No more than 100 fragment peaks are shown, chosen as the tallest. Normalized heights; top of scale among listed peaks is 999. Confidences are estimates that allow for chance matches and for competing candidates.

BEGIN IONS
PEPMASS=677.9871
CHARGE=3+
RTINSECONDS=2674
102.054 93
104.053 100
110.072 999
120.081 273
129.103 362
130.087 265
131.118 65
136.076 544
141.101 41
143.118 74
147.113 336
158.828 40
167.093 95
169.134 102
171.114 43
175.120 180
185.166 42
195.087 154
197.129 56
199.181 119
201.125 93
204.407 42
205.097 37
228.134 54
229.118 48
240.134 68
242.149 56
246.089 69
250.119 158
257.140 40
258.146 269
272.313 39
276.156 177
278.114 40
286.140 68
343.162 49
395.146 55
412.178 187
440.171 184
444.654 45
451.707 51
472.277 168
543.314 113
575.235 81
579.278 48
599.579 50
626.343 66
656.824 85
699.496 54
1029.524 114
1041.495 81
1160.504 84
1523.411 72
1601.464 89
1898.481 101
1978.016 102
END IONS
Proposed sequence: MNGHYGLGIDFHM[+15.9949]APVEK (0.90)
Modified residues: oxidation on M13; Monoisotopic mass: 2030.9343 Da; Share of listed intensity explained: 69%; Backbone bonds with an ion: 6 of 17; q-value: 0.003; Protein match: Major outer sheath protein (TPE_2758, S5ZXI9); Residues: 241-258; Residues whose order the peaks leave open: M1-N2, G3-H4, Y5-M13, P15-V16
Fragment assignments:
- 102.054: immonium E
- 104.053: immonium M
- 110.072: immonium H
- 120.081: immonium F
- 129.103: y1-H2O
- 130.087: y1-NH3
- 136.076: immonium Y
- 143.118: int(GL-CO)
- 147.113: y1
- 167.093: int(GH-CO)
- 169.134: int(PV-CO)
- 171.114: int(GL)
- 195.087: int(GH)
- 197.129: int(PV)
- 201.125: int(ID-CO)
- 228.134: int(GLG)
- 229.118: int(ID)
- 246.089: b2
- 258.146: y2-H2O
- 276.156: y2
- 286.140: int(GID)
- 412.178: a4
- 440.171: b4
- 472.277: y4
- 543.314: y5

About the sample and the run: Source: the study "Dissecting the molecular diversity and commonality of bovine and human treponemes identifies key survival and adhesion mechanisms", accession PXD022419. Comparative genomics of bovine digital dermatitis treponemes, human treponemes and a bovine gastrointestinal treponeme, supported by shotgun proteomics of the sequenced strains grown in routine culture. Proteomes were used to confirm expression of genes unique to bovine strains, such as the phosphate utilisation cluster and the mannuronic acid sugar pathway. The sample: organism: Treponema pedis; material: cell pellet. Peptides were generated by digestion with trypsin. The measurements were made on Q Exactive.